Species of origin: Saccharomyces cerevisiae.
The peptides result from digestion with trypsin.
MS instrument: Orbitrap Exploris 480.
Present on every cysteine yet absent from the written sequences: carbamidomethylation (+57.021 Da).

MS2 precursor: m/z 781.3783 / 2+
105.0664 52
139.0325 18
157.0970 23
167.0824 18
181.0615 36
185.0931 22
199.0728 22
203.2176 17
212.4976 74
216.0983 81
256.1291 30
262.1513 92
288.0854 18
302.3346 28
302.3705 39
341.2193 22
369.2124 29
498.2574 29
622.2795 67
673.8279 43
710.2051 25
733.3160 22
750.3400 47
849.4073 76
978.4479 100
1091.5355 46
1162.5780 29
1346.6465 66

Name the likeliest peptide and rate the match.
SQPSALEVQGTSDSR
Reliability: 99%
Alternative assignments: none

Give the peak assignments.
262.1513 [y_2] | 622.2795 [y_6] | 750.3400 [y_7] | 849.4073 [y_8] | 978.4479 [y_9] | 1091.5355 [y_10] | 1162.5780 [y_11] | 1346.6465 [y_13] | 673.8279 [y_13++] | 216.0983 [b_2] | 733.3160 [y_7-NH3] | 199.0728 [b_2-NH3] | 157.0970 [internal-PS-CO] | 167.0824 [internal-PS-H2O] | 185.0931 [internal-PS] | 256.1291 [internal-PSA] | 369.2124 [internal-PSAL] | 498.2574 [internal-PSALE]

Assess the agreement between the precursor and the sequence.
The mass error is +2.6 ppm, as the calculated m/z is 781.3763.

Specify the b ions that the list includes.
b2.

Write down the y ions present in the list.
y2, y6, y7, y8, y9, y10, y11 and y13.

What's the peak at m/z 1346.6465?
The peak at m/z 1346.6465 belongs to y_13, i.e. the last 13 residues (PSALEVQGTSDSR), charge 1+.